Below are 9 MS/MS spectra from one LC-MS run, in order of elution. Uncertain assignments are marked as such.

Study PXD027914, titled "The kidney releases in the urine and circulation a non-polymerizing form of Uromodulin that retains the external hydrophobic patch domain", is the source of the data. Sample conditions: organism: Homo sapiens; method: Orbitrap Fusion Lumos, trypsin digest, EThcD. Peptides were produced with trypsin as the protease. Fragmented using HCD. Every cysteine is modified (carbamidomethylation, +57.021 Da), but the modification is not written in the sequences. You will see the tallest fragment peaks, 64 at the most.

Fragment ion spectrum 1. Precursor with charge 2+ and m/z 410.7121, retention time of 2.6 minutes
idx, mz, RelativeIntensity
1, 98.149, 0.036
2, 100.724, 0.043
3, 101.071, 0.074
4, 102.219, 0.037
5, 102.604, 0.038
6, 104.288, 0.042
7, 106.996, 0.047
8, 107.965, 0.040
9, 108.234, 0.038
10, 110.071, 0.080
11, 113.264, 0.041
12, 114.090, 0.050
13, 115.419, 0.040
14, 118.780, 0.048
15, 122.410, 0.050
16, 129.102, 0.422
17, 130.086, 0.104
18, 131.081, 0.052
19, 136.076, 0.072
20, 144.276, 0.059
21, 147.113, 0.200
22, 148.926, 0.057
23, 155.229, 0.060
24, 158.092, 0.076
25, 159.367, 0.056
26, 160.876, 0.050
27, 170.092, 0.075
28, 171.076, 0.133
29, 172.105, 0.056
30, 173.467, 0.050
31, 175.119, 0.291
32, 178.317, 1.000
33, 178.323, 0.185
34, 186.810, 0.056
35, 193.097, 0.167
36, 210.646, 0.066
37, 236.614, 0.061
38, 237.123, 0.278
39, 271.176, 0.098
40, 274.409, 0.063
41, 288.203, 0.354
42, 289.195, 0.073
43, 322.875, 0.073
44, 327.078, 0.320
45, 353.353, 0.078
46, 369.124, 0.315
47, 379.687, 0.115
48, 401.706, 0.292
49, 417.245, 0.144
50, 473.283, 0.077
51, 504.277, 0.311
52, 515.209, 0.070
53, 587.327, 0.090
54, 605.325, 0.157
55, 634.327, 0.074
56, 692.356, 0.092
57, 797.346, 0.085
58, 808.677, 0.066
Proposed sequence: QSTSELR [98%]
Precursor error: +1.2 ppm
Matched intensity: 27%
Bonds covered: 6 of 6
Observed mass: 819.410 Da
Marked peaks: y2 at 288.203, y4 at 504.277, p-18^2 at 401.706, y1 at 175.119, y5 at 605.325, y3 at 417.245, y2-17 at 271.176, y6 at 692.356, y1-17 at 158.092, a1 at 101.071, b5-18 at 515.209

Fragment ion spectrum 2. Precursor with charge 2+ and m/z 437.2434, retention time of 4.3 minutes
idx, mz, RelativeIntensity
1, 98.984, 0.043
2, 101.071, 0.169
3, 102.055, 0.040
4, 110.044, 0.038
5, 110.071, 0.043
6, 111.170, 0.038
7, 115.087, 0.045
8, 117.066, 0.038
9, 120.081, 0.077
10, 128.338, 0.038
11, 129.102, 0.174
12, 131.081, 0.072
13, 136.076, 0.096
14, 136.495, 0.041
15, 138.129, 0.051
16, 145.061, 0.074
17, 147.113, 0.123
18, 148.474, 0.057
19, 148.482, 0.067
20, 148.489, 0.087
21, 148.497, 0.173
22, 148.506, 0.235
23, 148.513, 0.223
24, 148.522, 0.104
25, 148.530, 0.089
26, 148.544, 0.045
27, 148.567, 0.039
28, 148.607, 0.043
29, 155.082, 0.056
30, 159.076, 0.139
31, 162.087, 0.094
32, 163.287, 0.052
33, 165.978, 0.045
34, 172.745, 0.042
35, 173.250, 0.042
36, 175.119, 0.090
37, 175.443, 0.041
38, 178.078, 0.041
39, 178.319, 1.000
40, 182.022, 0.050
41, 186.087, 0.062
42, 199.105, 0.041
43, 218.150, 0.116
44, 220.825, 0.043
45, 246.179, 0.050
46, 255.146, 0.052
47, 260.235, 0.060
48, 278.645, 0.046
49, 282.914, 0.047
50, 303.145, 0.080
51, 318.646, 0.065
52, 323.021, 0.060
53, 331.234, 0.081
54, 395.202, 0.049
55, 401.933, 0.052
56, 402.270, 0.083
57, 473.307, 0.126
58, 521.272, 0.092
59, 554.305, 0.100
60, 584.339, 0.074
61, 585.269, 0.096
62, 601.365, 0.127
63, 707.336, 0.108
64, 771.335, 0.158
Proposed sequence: SGQQAALAK [90%]
Precursor error: +0.8 ppm
Matched intensity: 20%
Bonds covered: 7 of 8
Observed mass: 872.472 Da
Marked peaks: y1-18 at 129.102, imm Q at 101.071, y6 at 601.365, y5 at 473.307, y1 at 147.113, y2 at 218.150, y4 at 402.270, y3 at 331.234, b2 at 145.061, y6-17 at 584.339, a2 at 117.066

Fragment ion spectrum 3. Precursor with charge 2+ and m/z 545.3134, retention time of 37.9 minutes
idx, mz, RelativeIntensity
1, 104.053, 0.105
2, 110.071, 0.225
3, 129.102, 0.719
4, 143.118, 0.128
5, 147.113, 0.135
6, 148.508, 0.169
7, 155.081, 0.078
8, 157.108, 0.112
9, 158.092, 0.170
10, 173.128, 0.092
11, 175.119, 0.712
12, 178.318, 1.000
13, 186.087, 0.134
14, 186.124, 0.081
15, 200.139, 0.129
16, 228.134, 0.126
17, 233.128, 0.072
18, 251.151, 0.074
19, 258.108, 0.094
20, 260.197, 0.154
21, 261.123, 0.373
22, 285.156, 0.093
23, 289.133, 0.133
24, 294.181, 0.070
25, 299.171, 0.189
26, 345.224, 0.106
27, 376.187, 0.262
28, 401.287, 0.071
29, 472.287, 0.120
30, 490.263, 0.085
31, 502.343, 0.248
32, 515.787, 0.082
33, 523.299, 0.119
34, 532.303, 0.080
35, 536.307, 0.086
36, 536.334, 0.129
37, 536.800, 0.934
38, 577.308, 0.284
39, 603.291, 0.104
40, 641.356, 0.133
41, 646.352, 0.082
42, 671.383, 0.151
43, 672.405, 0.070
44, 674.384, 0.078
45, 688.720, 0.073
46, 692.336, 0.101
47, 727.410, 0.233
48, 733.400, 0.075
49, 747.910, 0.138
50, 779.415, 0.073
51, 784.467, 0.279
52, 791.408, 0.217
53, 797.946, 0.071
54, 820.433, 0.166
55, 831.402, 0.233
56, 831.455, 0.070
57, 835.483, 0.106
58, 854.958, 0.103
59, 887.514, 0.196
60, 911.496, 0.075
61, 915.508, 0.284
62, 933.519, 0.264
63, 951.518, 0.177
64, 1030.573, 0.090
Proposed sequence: RLSVNTLMR [90%]
Precursor error: -0.2 ppm
Matched intensity: 32%
Bonds covered: 6 of 8
Observed mass: 1088.612 Da
Marked peaks: p-17^2 at 536.800, y1 at 175.119, b8 at 915.508, b7 at 784.467, y8 at 933.519, a8 at 887.514, y1-17 at 158.092, y7 at 820.433, b6 at 671.383, y2-17 at 289.133, y1-18 at 157.108, imm M at 104.053, p-18^2 at 536.307, y6 at 733.400

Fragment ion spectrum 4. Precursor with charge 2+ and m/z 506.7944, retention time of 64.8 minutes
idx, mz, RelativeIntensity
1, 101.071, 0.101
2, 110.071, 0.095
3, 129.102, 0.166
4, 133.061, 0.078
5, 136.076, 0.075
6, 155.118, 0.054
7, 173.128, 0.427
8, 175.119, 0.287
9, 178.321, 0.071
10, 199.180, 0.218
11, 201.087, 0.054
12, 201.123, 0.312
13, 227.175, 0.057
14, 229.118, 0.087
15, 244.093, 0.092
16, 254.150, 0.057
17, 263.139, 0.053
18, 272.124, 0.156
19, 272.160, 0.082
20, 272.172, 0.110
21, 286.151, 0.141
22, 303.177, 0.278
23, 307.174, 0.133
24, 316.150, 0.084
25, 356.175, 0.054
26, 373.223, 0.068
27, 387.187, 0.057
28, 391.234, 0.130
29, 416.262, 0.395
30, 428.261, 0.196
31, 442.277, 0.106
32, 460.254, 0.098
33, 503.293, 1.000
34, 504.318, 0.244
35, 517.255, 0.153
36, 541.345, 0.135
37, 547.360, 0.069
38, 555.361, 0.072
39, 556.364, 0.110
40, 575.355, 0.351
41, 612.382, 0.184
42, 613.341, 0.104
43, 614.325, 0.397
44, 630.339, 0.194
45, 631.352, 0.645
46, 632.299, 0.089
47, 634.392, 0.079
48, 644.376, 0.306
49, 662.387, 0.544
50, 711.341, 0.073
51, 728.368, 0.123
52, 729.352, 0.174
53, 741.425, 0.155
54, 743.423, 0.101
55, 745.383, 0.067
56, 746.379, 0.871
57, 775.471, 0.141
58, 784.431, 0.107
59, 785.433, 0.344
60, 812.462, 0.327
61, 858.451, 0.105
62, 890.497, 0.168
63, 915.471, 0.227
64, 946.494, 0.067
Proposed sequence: SLAEALGVPR [95%]
Precursor error: +2.9 ppm
Matched intensity: 17%
Bonds covered: 7 of 9
Observed mass: 1011.574 Da
Marked peaks: a2 at 173.128, y8 at 812.462, b2 at 201.123, y1 at 175.119, y4 at 428.261, y6 at 612.382, y5 at 541.345, y2 at 272.172, b3 at 272.160, b3-18 at 254.150
Further peaks fit a co-eluting peptide: KYVLASLDQSLQR [z=3] - y2 at 303.177, b3 at 391.234, y3 at 416.262, y4 at 503.293, b4 at 504.318, b5 at 575.355, y5 at 631.352, b6 at 662.387, y6 at 746.379, b7 at 775.471, b8 at 890.497, y8 at 946.494

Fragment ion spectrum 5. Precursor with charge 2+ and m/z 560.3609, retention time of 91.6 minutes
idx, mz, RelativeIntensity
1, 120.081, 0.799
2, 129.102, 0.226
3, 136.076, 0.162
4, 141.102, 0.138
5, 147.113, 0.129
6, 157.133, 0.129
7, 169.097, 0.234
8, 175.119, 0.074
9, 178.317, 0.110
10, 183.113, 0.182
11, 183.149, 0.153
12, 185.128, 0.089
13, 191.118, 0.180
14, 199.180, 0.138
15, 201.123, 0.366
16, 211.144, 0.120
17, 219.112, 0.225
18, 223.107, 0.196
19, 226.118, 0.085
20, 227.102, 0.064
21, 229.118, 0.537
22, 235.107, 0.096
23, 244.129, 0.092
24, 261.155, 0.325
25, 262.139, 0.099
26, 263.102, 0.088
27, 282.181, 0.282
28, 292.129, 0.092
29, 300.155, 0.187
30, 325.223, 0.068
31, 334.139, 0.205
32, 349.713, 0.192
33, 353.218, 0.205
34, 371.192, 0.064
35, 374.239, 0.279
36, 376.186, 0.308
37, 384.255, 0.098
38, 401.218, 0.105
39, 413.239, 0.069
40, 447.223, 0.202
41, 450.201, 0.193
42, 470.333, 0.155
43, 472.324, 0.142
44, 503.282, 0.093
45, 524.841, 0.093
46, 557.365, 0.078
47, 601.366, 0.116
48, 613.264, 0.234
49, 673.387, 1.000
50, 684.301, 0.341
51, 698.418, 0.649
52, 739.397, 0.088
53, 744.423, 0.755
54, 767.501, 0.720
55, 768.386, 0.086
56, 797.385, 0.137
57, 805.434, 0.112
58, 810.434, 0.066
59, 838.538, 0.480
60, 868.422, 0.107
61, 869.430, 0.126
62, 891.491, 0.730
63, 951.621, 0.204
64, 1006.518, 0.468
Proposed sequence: no reliable match
Observed mass: 1118.707 Da
Some peaks fit a peptide that may have been co-isolated: LDFALGELNK [z=2] - y1 at 147.113, b2 at 229.118, y2 at 261.155, y3 at 374.239, b3 at 376.186, b4 at 447.223, y4 at 503.282, y6 at 673.387, y7 at 744.423, y8 at 891.491, y9 at 1006.518

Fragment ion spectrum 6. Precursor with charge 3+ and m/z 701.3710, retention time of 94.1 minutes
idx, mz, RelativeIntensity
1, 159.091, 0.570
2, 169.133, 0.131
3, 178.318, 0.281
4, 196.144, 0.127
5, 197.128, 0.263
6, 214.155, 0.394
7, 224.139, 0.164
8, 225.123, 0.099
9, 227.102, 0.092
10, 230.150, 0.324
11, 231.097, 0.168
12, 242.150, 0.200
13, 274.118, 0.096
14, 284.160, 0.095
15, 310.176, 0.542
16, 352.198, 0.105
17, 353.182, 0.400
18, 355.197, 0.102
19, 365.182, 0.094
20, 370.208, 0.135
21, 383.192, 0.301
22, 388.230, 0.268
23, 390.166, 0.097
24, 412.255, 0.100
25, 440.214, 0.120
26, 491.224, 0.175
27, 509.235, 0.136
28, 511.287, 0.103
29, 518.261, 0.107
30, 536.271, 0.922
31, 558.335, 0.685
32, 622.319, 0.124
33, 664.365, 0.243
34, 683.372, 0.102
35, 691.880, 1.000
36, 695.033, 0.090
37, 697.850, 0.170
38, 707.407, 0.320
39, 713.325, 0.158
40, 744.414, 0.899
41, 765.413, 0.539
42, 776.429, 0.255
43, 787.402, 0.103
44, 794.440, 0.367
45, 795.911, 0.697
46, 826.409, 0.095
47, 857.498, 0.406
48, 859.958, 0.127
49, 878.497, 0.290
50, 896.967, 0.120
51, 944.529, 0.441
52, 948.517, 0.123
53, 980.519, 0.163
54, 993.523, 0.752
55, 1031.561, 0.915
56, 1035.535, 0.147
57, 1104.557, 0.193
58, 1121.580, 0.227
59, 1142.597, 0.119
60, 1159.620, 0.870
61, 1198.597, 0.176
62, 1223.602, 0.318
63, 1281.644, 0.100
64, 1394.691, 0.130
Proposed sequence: unidentified
Observed mass: 2101.091 Da
Some peaks fit a peptide that may have been co-isolated: QLQSSLWGLGGVR [z=2] - b2 at 242.150, b3 at 370.208, y4 at 388.230, y6 at 558.335, y7 at 744.414, y8 at 857.498, y9 at 944.529, y10 at 1031.561, y11 at 1159.620

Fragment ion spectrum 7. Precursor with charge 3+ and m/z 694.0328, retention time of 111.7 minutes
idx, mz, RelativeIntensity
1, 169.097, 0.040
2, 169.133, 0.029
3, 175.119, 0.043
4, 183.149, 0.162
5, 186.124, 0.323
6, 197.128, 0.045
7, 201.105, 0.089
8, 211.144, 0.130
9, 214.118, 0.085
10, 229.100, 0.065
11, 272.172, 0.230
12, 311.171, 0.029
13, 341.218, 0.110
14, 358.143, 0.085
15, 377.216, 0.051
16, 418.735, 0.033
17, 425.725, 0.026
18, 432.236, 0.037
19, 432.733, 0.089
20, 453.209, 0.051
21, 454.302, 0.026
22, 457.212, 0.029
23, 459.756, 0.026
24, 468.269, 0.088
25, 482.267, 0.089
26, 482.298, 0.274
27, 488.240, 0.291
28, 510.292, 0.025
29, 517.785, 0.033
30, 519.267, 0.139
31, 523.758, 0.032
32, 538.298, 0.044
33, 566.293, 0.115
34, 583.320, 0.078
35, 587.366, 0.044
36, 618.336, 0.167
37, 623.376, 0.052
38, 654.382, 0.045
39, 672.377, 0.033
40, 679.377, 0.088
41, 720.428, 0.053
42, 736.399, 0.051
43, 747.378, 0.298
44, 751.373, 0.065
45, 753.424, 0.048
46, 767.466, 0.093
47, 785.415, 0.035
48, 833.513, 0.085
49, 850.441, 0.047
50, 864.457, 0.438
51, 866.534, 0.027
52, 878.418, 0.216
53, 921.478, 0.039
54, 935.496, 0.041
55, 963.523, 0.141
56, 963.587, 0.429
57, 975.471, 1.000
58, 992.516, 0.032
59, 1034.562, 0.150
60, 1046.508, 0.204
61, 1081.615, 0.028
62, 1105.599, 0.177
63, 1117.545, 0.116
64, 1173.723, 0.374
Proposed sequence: MKLPIYLDYSATTPVDPR [45%]
Observed mass: 2079.077 Da
Marked peaks: y2 at 272.172, y5-17 at 566.293, y5 at 583.320, y1 at 175.119, y7 at 785.415

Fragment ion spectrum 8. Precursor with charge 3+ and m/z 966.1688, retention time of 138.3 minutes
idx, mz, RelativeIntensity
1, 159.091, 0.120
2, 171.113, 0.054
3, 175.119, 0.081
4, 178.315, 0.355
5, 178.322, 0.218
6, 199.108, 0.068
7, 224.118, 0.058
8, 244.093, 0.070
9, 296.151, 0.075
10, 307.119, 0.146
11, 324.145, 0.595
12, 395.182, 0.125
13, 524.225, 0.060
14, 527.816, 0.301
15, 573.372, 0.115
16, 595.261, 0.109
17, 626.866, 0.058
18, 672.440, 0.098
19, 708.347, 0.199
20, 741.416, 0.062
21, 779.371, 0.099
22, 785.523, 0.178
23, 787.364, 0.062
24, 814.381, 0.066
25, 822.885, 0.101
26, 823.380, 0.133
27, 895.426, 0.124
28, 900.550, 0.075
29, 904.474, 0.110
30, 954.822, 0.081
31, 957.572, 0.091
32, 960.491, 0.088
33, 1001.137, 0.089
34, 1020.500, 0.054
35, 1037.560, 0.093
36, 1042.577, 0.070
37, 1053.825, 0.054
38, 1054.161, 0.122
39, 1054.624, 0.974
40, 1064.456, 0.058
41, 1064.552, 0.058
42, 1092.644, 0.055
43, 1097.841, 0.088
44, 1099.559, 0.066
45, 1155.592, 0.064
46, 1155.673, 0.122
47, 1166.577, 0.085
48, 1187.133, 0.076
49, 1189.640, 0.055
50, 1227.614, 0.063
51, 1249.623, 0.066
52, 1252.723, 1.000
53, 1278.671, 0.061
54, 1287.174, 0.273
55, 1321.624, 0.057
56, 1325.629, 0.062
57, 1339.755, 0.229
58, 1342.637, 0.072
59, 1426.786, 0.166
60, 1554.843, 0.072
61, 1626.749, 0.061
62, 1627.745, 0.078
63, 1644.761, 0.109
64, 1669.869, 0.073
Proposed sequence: not identified
Observed mass: 2895.485 Da

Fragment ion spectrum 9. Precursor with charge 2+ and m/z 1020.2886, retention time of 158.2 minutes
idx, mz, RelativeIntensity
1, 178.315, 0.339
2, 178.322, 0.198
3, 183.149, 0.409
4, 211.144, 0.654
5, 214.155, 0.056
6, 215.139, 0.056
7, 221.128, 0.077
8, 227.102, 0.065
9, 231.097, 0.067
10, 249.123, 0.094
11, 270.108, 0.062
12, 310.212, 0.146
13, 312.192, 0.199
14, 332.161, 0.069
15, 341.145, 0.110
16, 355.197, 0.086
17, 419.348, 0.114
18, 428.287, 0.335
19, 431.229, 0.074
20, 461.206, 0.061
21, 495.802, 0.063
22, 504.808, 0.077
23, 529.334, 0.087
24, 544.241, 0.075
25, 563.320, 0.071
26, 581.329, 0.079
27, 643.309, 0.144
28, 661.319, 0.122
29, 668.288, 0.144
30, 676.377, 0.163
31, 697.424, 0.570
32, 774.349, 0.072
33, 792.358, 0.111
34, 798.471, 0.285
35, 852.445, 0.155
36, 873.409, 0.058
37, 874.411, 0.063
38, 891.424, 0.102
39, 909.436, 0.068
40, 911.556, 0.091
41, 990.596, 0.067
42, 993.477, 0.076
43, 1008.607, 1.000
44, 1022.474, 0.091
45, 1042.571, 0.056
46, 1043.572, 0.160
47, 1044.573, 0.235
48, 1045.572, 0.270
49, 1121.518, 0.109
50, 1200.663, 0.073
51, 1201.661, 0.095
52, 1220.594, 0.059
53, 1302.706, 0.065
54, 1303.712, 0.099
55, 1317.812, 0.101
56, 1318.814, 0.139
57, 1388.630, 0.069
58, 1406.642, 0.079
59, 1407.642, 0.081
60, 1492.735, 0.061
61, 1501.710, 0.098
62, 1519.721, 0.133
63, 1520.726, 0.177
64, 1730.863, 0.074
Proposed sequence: no reliable match
Observed mass: 2038.563 Da